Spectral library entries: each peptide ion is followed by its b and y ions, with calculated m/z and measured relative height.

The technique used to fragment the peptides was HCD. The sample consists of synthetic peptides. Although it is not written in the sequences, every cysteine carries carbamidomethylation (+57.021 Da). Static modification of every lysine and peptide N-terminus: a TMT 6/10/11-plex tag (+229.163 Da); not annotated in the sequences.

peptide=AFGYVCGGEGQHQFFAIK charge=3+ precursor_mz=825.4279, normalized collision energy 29
• 301.207 → 21 [b1]
• 376.276 → 80 [y1]
• 448.276 → 12 [b2]
• 489.360 → 36 [y2]
• 505.297 → 12 [b3]
• 560.329 → 17 [y7++]
• 560.397 → 51 [y3]
• 624.359 → 3 [y8++]
• 652.869 → 16 [y9++]
• 668.361 → 30 [b4]
• 707.465 → 73 [y4]
• 745.901 → 3 [y11++]
• 746.846 → 38 [b12++]
• 767.429 → 45 [b5]
• 774.412 → 7 [y12++]
• 810.875 → 75 [b13++]
• 854.534 → 100 [y5]
• 884.409 → 24 [b14++]
• 903.962 → 4 [y14++]
• 927.460 → 20 [b6]
• 957.943 → 15 [b15++]
• 982.592 → 56 [y6]
• 984.481 → 9 [b7]
• 985.493 → 8 [y15++]
• 993.462 → 12 [b16++]
• 1014.004 → 4 [y16++]
• 1041.503 → 16 [b8]
• 1050.004 → 7 [b17++]
• 1087.538 → 7 [y17++]
• 1119.651 → 14 [y7]
• 1170.545 → 26 [b9]
• 1227.567 → 19 [b10]
• 1304.731 → 4 [y9]
• 1355.625 → 61 [b11]

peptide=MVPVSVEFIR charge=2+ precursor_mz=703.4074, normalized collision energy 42
• 175.119 → 69 [y1]
• 288.203 → 5 [y2]
• 361.211 → 100 [b1]
• 435.271 → 20 [y3]
• 460.279 → 55 [b2]
• 557.332 → 2 [b3]
• 564.314 → 4 [y4]
• 656.400 → 11 [b4]
• 663.382 → 2 [y5]
• 743.432 → 16 [b5]
• 750.414 → 6 [y6]
• 842.501 → 6 [b6]
• 849.483 → 4 [y7]
• 946.536 → 36 [y8]
• 971.543 → 11 [b7]
• 1045.604 → 11 [y9]
• 1118.612 → 2 [b8]

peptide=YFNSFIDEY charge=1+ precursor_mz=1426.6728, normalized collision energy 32
• 393.234 → 65 [b1]
• 540.302 → 47 [b2]
• 654.345 → 67 [b3]
• 741.377 → 87 [b4]
• 888.445 → 100 [b5]
• 1001.529 → 41 [b6]
• 1116.556 → 93 [b7]
• 1245.599 → 28 [b8]

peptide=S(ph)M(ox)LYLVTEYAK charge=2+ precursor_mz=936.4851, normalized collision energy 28
• 376.276 → 70 [y1]
• 397.169 → 75 [b1]
• 447.313 → 41 [y2]
• 544.204 → 8 [b2]
• 610.376 → 59 [y3]
• 657.288 → 37 [b3]
• 739.419 → 26 [y4]
• 820.351 → 40 [b4]
• 840.466 → 100 [y5]
• 933.435 → 41 [b5]
• 939.535 → 60 [y6]
• 1032.504 → 40 [b6]
• 1052.619 → 43 [y7]
• 1215.682 → 28 [y8]
• 1262.594 → 6 [b8]
• 1328.766 → 8 [y9]

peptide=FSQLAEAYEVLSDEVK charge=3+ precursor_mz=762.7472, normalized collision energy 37
• 376.276 → 95 [y1]
• 377.239 → 2 [b1]
• 464.271 → 3 [b2]
• 475.344 → 52 [y2]
• 574.324 → 2 [y8++]
• 592.329 → 30 [b3]
• 604.387 → 41 [y3]
• 705.413 → 45 [b4]
• 719.414 → 38 [y4]
• 776.450 → 42 [b5]
• 806.446 → 79 [y5]
• 905.493 → 56 [b6]
• 919.530 → 36 [y6]
• 976.530 → 100 [b7]
• 1018.598 → 11 [y7]
• 1139.593 → 16 [b8]
• 1147.641 → 6 [y8]
• 1268.636 → 30 [b9]
• 1310.704 → 2 [y9]
• 1367.704 → 11 [b10]